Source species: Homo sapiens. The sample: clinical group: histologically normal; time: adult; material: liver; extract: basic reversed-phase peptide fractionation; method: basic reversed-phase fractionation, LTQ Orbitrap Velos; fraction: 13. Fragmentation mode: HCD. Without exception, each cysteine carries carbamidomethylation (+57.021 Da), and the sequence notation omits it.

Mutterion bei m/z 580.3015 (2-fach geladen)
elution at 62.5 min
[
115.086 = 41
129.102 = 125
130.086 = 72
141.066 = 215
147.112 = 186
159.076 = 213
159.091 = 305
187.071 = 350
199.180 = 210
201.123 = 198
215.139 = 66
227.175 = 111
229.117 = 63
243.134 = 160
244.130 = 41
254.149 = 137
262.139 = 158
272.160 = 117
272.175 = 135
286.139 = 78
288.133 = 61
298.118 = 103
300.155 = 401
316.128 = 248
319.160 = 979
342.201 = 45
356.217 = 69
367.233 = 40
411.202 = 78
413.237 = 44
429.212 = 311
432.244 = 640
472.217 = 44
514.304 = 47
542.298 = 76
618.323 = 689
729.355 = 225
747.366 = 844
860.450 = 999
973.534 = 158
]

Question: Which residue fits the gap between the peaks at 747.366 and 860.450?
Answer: Taking the difference yields 113.084, in agreement with leucine or isoleucine (L/I), residue mass 113.084.

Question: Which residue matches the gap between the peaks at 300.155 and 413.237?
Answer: Between the peaks lies a gap of 113.082, matching leucine or isoleucine (L/I), for which the residue mass is 113.084.

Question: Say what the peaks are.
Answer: 147.11: y1+ +K, 262.14: y2+ +D, 319.16: y3+ +G, 432.24: y4+ +I, 618.32: y5+ +W, 747.37: y6+ +E, 860.45: y7+ +L, 973.53: y8+ +I, 187.07: b2+ +AD, 300.16: b3+ +I, 413.24: b4+ +L, 129.10: y1-H2O+, 130.09: y1-NH3+, 244.13: y2-H2O+, 729.36: y6-H2O+, 159.08: a2+, 272.16: a3+, 199.18: IL-CO internal, 201.12: DI-CO internal, 215.14: LE-CO internal, 227.18: IL internal, 229.12: DI internal, 243.13: LE internal, 286.14: IGD internal, 288.13: EW-CO internal, 298.12: EW-H2O internal, 316.13: EW internal, 342.20: DIL internal, 356.22: ILE internal, 411.20: LEW-H2O internal, 429.21: LEW internal, 472.22: WIGD internal, 542.30: ILEW internal, 159.09: W immonium

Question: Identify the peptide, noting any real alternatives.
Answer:
#1 ADILEWIGDK (near certain, 99%)